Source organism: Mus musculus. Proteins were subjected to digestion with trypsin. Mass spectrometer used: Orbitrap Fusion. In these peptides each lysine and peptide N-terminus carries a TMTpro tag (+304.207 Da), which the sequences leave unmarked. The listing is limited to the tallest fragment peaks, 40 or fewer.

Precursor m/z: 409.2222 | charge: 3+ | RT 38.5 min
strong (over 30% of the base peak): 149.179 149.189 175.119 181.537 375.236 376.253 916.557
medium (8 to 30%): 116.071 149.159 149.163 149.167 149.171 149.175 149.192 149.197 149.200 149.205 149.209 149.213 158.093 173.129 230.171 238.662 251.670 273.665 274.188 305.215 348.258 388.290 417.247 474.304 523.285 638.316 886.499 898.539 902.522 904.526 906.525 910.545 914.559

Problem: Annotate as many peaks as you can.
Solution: 175.119 (y1 +R) | 274.188 (y2 +V) | 375.236 (y3 +T) | 474.304 (y4 +V) | 376.253 (b1 +A) | 523.285 (b2 +M[Oxidation]) | 638.316 (b3 +D) | 158.093 (y1-NH3) | 348.258 (a1) | 305.215 (tag ion)

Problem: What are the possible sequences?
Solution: AM[Oxidation]DNVTVR
Confidence in the match: confident

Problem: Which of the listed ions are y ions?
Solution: y1, y2, y3 and y4.